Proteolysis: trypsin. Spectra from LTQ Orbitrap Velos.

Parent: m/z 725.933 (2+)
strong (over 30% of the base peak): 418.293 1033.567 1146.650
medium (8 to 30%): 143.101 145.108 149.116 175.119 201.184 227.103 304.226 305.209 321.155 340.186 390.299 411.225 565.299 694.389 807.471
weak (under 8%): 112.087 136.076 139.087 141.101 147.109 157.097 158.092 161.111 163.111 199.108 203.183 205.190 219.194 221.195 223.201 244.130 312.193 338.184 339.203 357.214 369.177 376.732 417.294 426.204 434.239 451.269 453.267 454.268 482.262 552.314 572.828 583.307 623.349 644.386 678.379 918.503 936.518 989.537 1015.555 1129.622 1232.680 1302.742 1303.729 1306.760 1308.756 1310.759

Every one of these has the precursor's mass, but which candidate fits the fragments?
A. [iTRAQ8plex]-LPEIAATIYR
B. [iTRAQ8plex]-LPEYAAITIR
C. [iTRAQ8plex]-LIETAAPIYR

The peptide is [iTRAQ8plex]-LPEIAATIYR (A).

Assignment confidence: very strong, 99%
Labelled peaks: 1033.57: y9; 418.29: b1; 175.12: y1; 227.10: internal PE; 340.19: internal PEI; 807.47: y7; 411.23: internal PEIA; 694.39: y6; 390.30: a1; 321.16: y2-NH3; 482.26: internal PEIAA; 583.31: internal PEIAAT; 136.08: imm Y; 623.35: y5; 936.52: y8; 338.18: y2; 199.11: internal PE-CO; 357.21: internal IAAT; 451.27: y3; 1015.56: y9-H2O; 644.39: b3; 244.13: internal AAT; 552.31: y4; 158.09: y1-NH3; 918.50: y8-H2O; 434.24: y3-NH3; 112.09: imm R-NH3